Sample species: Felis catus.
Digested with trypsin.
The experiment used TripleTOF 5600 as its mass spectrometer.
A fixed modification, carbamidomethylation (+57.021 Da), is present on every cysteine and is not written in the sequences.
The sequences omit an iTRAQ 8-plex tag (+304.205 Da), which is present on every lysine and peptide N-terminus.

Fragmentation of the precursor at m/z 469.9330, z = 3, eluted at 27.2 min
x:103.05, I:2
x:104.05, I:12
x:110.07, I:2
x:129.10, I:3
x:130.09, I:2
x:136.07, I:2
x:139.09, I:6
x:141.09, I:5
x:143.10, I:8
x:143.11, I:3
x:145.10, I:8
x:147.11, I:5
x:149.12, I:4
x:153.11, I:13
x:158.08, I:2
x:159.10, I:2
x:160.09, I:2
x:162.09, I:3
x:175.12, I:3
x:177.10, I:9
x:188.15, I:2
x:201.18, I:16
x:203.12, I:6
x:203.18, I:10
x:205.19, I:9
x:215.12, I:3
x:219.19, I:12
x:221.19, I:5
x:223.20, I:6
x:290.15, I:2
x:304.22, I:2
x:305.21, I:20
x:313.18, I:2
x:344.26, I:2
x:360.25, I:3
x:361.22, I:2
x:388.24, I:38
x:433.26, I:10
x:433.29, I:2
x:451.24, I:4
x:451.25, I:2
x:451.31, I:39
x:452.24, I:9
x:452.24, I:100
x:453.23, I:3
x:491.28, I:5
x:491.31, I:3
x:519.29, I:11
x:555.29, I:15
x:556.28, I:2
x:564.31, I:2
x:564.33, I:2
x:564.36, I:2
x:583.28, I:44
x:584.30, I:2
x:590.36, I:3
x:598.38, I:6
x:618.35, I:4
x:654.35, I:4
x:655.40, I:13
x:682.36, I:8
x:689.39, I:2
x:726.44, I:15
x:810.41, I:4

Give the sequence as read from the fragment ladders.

The precursor ion at m/z 469.9330 carries charge 3+, so its neutral mass is 1406.777 Da.

y series (read from the C-terminus; start 19.018, water plus a proton):
y1 451.31: +432.29 = K(+304.21)
y2 598.38: +147.07 = F
y3 655.40: +57.02 = G
y4 726.44: +71.04 = A
Gap between the last y ion and the whole peptide (MH+): 681.34 = a gap, not read here

Reading the b ions from the N-terminus, with a proton (1.007) as the start:
b1 452.24: +451.23 = M(+15.99) with the terminal +304.21
b2 583.28: +131.04 = M
b3 682.36: +99.08 = V
b? 810.41: +128.05 = a gap consistent with Q, or A + G
From: last b ion; to: whole peptide (MH+ - H2O); difference: 579.36 = a gap consistent with F + K(+304.21)

Peptide match M[Oxidation]MVAGFK; calc. mass 1406.788 Da.

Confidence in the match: 0.98
Explained peaks:
104.05,immonium M
305.21,whole tag
451.31,y1
452.24,b1
519.29,b2-CH4SO
555.29,a2
583.28,b2
598.38,y2
618.35,b3-CH4SO
654.35,a3
655.40,y3
682.36,b3
689.39,b4-CH4SO
726.44,y4
810.41,b5